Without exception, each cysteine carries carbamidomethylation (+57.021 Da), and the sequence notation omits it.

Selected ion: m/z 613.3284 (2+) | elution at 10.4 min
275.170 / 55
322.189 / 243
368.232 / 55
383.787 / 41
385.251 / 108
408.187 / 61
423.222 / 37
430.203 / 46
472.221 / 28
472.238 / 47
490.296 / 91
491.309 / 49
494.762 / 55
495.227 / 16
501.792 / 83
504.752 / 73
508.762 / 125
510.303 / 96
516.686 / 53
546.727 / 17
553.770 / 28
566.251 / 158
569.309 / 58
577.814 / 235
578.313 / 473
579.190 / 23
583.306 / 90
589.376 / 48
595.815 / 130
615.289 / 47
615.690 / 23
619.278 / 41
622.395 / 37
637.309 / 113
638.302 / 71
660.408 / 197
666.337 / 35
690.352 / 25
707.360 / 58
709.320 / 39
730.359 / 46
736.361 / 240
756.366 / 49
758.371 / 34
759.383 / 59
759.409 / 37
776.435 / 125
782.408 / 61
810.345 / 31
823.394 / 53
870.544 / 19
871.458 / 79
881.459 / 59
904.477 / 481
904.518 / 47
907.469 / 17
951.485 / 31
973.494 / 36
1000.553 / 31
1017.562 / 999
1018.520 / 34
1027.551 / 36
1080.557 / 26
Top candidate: AHIEDAVSKGAK (confidence 0.99)
Modifications: none | Error: -3.3 ppm | Matched intensity: 51% | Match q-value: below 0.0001 | Protein match: GabD, succinate-semialdehyde dehydrogenase (gabD, Q57BN6) | Location: 343-354 | Observed mass: 1224.642 Da
Explained peaks:
275.170 → y3
490.296 → y5
589.376 → y6
660.408 → y7
904.477 → y9
1017.562 → y10
577.814 → y11 2+
322.189 → b3
566.251 → b5
736.361 → b7
823.394 → b8
951.485 → b9
504.752 → b10 2+
569.309 → y11-NH3 2+
619.278 → b6-H2O

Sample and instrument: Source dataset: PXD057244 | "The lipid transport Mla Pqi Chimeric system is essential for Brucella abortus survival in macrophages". Taxonomy: Brucella abortus. Sample conditions: material: cell lysate; extract: Strep-tag affinity pull-down of MpcA (MagStrep XT beads). Peptides were produced with trypsin as the protease. Spectra from timsTOF Pro.